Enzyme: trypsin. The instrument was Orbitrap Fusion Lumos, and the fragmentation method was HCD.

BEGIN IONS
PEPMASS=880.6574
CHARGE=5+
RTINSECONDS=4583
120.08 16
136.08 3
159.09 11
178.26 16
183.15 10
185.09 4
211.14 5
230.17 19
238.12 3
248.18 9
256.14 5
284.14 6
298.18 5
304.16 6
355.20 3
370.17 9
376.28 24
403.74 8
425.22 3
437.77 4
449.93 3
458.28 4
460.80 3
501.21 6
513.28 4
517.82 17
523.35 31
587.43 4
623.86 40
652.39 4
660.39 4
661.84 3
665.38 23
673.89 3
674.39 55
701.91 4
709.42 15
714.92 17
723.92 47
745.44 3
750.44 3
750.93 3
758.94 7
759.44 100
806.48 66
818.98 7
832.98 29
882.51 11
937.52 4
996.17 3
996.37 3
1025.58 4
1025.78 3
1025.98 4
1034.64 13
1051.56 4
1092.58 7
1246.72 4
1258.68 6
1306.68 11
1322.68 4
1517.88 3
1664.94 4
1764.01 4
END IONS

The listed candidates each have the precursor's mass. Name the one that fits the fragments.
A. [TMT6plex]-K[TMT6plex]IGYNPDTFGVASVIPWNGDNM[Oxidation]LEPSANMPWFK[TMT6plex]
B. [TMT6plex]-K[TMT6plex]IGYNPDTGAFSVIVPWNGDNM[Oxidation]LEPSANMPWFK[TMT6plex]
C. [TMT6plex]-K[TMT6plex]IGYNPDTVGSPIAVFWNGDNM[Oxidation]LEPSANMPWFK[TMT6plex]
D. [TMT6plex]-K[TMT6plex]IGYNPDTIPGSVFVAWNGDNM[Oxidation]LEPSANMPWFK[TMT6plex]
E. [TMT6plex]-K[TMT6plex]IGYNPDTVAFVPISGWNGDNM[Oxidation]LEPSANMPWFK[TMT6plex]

Candidate E. Matched fragment ions of the b and y series: 15 for A, 15 for B, 16 for C, 15 for D and 22 for E.

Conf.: very strong, 98%
Matched peaks: 376.28: y1+, 523.35: y2+, 709.42: y3+, 806.48: y4+, 403.74: y4++, 937.52: y5+, 1051.56: y6+, 1306.68: y9+, 587.43: b1+, 460.80: b4++, 1034.64: b5+, 517.82: b5++, 1246.72: b7+, 623.86: b7++, 674.39: b8++, 723.92: b9++, 1517.88: b10+, 759.44: b10++, 1664.94: b11+, 832.98: b11++, 1764.01: b12+, 882.51: b12++, 665.38: b8-H2O++, 714.92: b9-H2O++, 750.44: b10-H2O++, 750.93: b10-NH3++, 183.15: internal PI-CO, 185.09: internal PS, 211.14: internal PI, 256.14: internal PW-CO, 284.14: internal PW, 298.18: internal PIS, 355.20: internal PISG, 370.17: internal PSAN, 501.21: internal PSANM, 120.08: Imm-F, 136.08: Imm-Y, 159.09: Imm-W, 230.17: whole tag